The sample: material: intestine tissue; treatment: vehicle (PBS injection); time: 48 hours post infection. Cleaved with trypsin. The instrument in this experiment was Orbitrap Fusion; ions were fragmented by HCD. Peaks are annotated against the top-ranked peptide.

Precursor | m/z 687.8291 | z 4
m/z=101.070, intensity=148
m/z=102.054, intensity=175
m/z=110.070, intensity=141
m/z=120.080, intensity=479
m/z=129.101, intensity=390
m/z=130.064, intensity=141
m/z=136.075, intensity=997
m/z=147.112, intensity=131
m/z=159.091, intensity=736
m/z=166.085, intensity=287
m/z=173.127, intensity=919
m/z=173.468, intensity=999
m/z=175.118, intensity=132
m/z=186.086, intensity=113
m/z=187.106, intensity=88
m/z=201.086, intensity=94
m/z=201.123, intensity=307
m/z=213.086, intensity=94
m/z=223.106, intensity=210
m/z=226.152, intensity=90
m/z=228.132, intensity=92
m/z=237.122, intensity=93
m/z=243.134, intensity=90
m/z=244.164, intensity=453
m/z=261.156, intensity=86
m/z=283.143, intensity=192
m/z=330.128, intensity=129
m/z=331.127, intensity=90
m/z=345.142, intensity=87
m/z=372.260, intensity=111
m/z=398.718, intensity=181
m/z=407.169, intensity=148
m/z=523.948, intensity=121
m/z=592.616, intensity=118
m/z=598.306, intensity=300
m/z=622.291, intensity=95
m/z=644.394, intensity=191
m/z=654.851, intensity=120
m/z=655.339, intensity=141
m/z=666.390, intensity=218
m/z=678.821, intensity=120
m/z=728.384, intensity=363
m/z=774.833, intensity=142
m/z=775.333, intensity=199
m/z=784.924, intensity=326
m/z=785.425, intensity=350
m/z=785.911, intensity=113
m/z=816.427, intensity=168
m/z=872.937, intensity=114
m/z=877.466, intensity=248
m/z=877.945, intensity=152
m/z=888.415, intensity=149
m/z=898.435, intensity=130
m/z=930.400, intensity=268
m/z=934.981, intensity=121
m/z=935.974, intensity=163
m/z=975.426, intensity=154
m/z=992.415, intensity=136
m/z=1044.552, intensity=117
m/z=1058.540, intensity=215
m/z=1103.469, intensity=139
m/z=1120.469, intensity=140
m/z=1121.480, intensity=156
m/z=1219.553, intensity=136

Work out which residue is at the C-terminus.
K, that is, lysine.

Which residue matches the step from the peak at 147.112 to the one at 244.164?
The observed gap, 97.052, agrees with the residue mass of proline (P), 97.053.

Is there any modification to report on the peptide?
No, nothing to report.

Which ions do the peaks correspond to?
{"immonium Q": 101.070, "immonium E": 102.054, "immonium H": 110.070, "immonium F": 120.080, "y1-H2O": 129.101, "immonium Y": 136.075, "y1": 147.112, "immonium W": 159.091, "y2": 244.164, "internal TEN": 345.142, "y3": 372.260, "b3": 407.169, "y10^2": 598.306, "y11^2": 654.851, "y12^2": 728.384, "y13^2": 784.924, "y13^2 M+1": 785.425, "y15^2": 877.466, "y16^2": 934.981, "y9": 1058.540}

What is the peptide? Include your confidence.
1. YGWTENEDGQIFIHNQEESVKPK: 0.99